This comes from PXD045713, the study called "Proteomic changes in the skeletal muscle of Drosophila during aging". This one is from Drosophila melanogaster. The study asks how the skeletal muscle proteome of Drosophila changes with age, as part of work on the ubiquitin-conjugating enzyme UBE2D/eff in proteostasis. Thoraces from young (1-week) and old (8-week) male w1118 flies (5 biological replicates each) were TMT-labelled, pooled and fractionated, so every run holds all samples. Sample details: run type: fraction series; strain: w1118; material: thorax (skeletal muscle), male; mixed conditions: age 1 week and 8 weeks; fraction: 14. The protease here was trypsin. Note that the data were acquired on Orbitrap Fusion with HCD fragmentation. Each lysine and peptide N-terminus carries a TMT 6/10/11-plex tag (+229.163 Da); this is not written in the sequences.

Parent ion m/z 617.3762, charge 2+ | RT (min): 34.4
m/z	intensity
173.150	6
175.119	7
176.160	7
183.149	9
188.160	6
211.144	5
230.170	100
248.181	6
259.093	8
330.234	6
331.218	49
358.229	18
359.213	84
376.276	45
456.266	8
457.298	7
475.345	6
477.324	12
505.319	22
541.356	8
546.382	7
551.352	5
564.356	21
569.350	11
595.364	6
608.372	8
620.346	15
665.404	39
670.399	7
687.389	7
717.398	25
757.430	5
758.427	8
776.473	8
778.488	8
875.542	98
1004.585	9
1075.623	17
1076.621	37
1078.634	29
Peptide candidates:
1) EPITSTK: almost certain, 99%
Modified residues: only the fixed ones
Elemental formula: C49[13C]8H98N10[15N]2O17
Intensity explained: 66%
Bonds covered: 6 of 6
Stretches of unproven order: none
Explained peaks: internal PI-CO = 183.149 | internal PI = 211.144 | whole tag = 230.170 | a1+ = 331.218 | b1+ = 359.213 | y1+ = 376.276 | b2+ = 456.266 | y2+ = 477.324 | a3+ = 541.356 | y3+ = 564.356 | b3+ = 569.350 | p-H2O++ = 608.372 | y4+ = 665.404 | b4+ = 670.399 | b5+ = 757.430 | y5+ = 778.488 | y6+ = 875.542